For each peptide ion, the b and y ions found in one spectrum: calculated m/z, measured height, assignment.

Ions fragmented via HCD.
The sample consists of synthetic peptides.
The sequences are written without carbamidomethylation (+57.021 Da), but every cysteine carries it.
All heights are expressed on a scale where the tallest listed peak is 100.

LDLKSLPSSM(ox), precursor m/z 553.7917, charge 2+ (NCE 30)
993.492 = 16 y9
941.530 = 11 b9
878.465 = 21 y8
854.498 = 13 b8
767.466 = 8 b7
765.381 = 12 y7
670.413 = 40 b6
557.329 = 14 b5
550.254 = 5 y5
470.297 = 6 b4
437.170 = 100 y4
384.237 = 2 b7^2
342.202 = 5 b3
340.117 = 12 y3
253.085 = 63 y2
229.118 = 22 b2
166.053 = 69 y1

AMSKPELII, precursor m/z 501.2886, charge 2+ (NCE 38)
870.475 = 4 b8
799.492 = 5 y7
757.391 = 58 b7
644.307 = 38 b6
584.365 = 11 y5
515.265 = 5 b5
418.212 = 9 b4
290.117 = 9 b3
245.186 = 22 y2
203.085 = 25 b2
132.102 = 100 y1

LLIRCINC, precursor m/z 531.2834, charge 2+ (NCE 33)
948.475 = 24 y7
883.518 = 57 b7
835.391 = 100 y6
769.475 = 27 b6
722.307 = 32 y5
656.391 = 28 b5
496.361 = 10 b4
328.699 = 3 b5^2
293.091 = 25 y2
227.175 = 40 b2
179.048 = 62 y1

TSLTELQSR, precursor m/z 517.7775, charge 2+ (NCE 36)
933.500 = 10 y8
846.468 = 38 y7
733.384 = 100 y6
632.336 = 52 y5
503.294 = 35 y4
390.210 = 10 y3
302.171 = 5 b3
262.151 = 9 y2
189.087 = 23 b2
175.119 = 40 y1

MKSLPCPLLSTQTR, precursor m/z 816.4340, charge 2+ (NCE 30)
1372.725 = 17 y12
1285.693 = 5 y11
1172.609 = 100 y10
1075.556 = 8 y9
915.526 = 29 y8
818.473 = 2 y7
750.914 = 5 y13^2
717.342 = 2 b6
705.389 = 4 y6
643.350 = 5 y11^2
592.305 = 7 y5
586.808 = 11 y10^2
538.282 = 3 y9^2
505.273 = 2 y4
460.259 = 14 b4
458.267 = 1 y8^2
347.175 = 15 b3
276.167 = 1 y2
260.143 = 15 b2
175.119 = 4 y1